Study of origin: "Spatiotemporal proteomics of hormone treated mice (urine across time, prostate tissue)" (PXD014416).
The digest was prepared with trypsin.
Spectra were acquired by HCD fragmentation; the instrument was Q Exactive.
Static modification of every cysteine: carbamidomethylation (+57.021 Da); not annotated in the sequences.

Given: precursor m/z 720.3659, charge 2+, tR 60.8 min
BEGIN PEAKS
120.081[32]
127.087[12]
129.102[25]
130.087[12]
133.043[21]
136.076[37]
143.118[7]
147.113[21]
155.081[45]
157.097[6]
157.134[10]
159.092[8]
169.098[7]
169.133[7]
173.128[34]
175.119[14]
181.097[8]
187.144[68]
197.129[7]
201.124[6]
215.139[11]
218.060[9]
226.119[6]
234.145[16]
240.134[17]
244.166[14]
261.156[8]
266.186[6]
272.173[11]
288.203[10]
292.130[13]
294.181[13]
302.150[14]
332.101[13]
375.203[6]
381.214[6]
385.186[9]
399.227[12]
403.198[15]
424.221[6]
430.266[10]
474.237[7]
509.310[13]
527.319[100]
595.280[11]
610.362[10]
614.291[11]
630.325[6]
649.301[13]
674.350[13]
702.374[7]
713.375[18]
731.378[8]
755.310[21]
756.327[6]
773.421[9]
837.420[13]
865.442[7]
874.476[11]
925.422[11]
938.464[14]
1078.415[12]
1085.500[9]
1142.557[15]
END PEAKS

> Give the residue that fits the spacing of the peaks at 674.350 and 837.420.
With a residue mass of 163.063, tyrosine (Y) matches the gap of 163.070.

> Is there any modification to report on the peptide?
Yes, list oxidation on M8.

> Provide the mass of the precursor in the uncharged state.
The m/z less the proton mass (1.00728), all multiplied by 2, is 1438.717 Da.

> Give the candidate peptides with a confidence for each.
* SLPGFTYM[+15.9949]PPVSK: 0.99

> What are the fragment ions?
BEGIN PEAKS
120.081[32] immonium F
127.087[12] none
129.102[25] y1-H2O
130.087[12] y1-NH3
133.043[21] none
136.076[37] immonium Y
143.118[7] none
147.113[21] y1
155.081[45] none
157.097[6] none
157.134[10] none
159.092[8] none
169.098[7] none
169.133[7] none
173.128[34] a2
175.119[14] none
181.097[8] none
187.144[68] none
197.129[7] none
201.124[6] b2
215.139[11] none
218.060[9] none
226.119[6] none
234.145[16] y2
240.134[17] none
244.166[14] none
261.156[8] none
266.186[6] none
272.173[11] none
288.203[10] none
292.130[13] none
294.181[13] internal PPV
302.150[14] internal PGF
332.101[13] none
375.203[6] none
381.214[6] internal PPVS
385.186[9] none
399.227[12] none
403.198[15] internal PGFT
424.221[6] none
430.266[10] y4
474.237[7] none
509.310[13] y5-H2O
527.319[100] y5
595.280[11] none
610.362[10] none
614.291[11] none
630.325[6] none
649.301[13] none
674.350[13] y6
702.374[7] none
713.375[18] none
731.378[8] none
755.310[21] none
756.327[6] none
773.421[9] y7-CH4SO
837.420[13] y7
865.442[7] none
874.476[11] none
925.422[11] none
938.464[14] y8
1078.415[12] none
1085.500[9] none
1142.557[15] y10
END PEAKS